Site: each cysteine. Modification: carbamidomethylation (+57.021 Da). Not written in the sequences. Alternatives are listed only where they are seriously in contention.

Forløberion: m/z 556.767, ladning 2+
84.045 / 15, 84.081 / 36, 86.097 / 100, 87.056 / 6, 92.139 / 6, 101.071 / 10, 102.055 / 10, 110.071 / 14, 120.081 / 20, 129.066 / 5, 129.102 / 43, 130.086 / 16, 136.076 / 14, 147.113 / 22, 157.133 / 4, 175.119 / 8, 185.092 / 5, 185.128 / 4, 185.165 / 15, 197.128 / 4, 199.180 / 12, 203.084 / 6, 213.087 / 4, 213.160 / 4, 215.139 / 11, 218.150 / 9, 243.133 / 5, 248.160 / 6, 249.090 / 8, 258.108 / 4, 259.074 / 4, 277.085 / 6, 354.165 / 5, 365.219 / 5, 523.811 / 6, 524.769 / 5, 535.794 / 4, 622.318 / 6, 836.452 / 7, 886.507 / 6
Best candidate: M(ox)ETLEQFAK - 99%
Mods: oxidation on M1 | Monoisotopic mass: 1111.5220 Da | Intensity explained: 73% | Bond coverage: 5 of 8 | From protein: Class II Aldolase and Adducin domain protein (fucA, C7GD22) | Residues: 177-185 | Taxon: Roseburia intestinalis | Order not fixed by the main ion series: M1-E2, T3-L4, E5-Q6
Annotation: 84.045 is immonium E-H2O, 84.081 is immonium K-NH3, 86.097 is immonium L/I, 101.071 is immonium Q, 102.055 is immonium E, 120.081 is immonium F, 129.102 is y1-H2O, 130.086 is y1-NH3, 147.113 is y1, 197.128 is int. TL-H2O, 213.087 is b2-CH4SO, 215.139 is int. TL, 218.150 is y2, 243.133 is int. LE, 249.090 is a2, 258.108 is int. EQ, 259.074 is b2-H2O, 277.085 is b2, 365.219 is y3, 524.769 is p-CH4SO^2+, 622.318 is y5, 836.452 is y7

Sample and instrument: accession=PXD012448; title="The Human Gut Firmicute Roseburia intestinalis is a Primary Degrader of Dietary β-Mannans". The biological material was derived from Roseburia intestinalis L1-82. The study asks how the gut Firmicute Roseburia intestinalis degrades dietary β-mannans. Cultures grown on YCFA with glucose or acetylated galactoglucomannan (AcGGM) as sole carbon source were compared by label-free proteomics of gel-fractionated proteins. Conditions of this sample: strain: L1-82; genome: PRJNA30005; medium: YCFA with 0.5% glucose; time: mid-exponential phase. The proteins underwent trypsin digestion. Acquisition: HCD on Q Exactive.